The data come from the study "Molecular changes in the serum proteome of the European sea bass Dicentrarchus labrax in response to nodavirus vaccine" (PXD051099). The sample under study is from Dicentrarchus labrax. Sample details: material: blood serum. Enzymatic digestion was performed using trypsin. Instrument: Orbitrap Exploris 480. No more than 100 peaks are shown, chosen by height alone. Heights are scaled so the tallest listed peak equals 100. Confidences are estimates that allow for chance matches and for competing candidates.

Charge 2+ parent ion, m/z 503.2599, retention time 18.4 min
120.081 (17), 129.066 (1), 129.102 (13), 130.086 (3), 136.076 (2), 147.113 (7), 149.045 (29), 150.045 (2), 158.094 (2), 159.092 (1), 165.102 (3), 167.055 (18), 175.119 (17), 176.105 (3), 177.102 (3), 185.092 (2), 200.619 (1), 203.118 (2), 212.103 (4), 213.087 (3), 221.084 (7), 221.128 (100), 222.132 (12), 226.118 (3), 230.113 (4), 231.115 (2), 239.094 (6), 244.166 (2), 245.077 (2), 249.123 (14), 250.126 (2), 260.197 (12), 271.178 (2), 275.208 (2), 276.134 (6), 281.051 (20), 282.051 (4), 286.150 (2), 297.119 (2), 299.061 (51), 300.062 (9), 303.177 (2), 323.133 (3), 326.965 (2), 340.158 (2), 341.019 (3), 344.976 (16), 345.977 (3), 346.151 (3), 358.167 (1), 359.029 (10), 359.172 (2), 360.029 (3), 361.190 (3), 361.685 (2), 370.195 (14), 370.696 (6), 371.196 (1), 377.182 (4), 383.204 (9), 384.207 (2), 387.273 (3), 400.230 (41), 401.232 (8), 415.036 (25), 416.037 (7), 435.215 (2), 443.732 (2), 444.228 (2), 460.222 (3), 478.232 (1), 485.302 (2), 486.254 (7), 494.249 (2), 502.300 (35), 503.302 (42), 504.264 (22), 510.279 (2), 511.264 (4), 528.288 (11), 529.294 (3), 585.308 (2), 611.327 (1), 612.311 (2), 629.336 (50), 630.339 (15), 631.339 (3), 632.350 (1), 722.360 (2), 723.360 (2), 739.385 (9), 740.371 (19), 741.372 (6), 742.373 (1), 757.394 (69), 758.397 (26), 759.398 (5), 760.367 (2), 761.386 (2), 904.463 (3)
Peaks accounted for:
175.12: y1 +R
303.18: y2 +Q
400.23: y3 +P
528.29: y4 +Q
629.34: y5 +T
757.39: y6 +Q
904.46: y7 +F
249.12: b2 +TF
377.18: b3 +Q
478.23: b4 +T
158.09: y1-NH3
286.15: y2-NH3
383.20: y3-NH3
510.28: y4-H2O
511.26: y4-NH3
611.33: y5-H2O
612.31: y5-NH3
739.39: y6-H2O
740.37: y6-NH3
370.20: y6-H2O++
443.73: y7-H2O++
359.17: b3-H2O
460.22: b4-H2O
221.13: a2
494.25: prec-H2O++
212.10: int. QT-H2O
226.12: int. QP
230.11: int. QT
276.13: int. FQ
120.08: immonium F
222.13: a2 isotope
231.12: int. QT isotope
250.13: b2 isotope
370.70: y6-H2O++ isotope
371.20: y6-H2O++ 2nd isotope
384.21: y3-NH3 isotope
401.23: y3 isotope
529.29: y4 isotope
630.34: y5 isotope
631.34: y5 2nd isotope
741.37: y6-NH3 isotope
742.37: y6-NH3 2nd isotope
758.40: y6 isotope
759.40: y6 2nd isotope
ID: TFQTQPQR
Confidence in the match: 99%
Elemental formula: C43H68N14O14
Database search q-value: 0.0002
Source protein: Complement C4B (Chido/Rodgers blood group) (LOC127366977, A0A8C4ES51)
Position in protein: 1564-1571
Precursor neutral mass: 1004.505 Da
Order taken from the database: none